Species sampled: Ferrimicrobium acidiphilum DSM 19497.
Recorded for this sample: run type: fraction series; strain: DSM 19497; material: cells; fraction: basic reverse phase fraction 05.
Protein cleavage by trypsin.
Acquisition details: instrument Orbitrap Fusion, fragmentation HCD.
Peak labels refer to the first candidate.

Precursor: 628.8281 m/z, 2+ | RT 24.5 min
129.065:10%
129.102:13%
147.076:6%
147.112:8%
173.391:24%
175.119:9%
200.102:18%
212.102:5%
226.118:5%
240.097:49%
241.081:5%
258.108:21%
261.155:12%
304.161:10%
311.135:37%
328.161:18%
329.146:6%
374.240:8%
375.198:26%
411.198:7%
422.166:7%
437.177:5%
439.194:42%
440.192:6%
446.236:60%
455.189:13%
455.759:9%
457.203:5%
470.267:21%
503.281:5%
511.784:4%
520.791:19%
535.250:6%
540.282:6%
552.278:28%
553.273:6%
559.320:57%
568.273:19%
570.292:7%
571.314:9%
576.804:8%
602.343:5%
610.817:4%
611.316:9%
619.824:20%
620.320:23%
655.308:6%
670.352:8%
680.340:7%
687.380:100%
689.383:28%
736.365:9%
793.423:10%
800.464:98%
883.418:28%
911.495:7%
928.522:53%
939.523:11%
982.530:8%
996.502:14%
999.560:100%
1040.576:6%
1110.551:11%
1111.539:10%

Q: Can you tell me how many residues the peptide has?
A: Number of residues: 11.

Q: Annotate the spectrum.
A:
y1: 147.112
y2: 261.155
y3: 374.240
y4: 503.281
y5: 602.343
y6: 689.383
y8: 939.523
y8++: 470.267
y9: 1040.576
y9++: 520.791
y10++: 571.314
b4: 455.189
b5: 568.273
b6: 655.308
b6++: 328.161
b8: 883.418
b9: 996.502
b10: 1110.551
y1-H2O: 129.102
y9-H2O++: 511.784
b4-H2O: 437.177
b7-H2O: 736.365
a5: 540.282
parent-H2O++: 619.824
parent-NH3++: 620.320

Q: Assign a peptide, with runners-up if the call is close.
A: DTTHLSVELNK, confident
Probable co-eluting peptide: EQAQLQIAAER/2 at m/z 628.83, with y1 175.119, b2 258.108, y2 304.161, b3 329.146, y3 375.198, y4 446.236, b4 457.203, y5 559.320, b5 570.292, y6 687.380, y7 800.464, y8 928.522, y9 999.560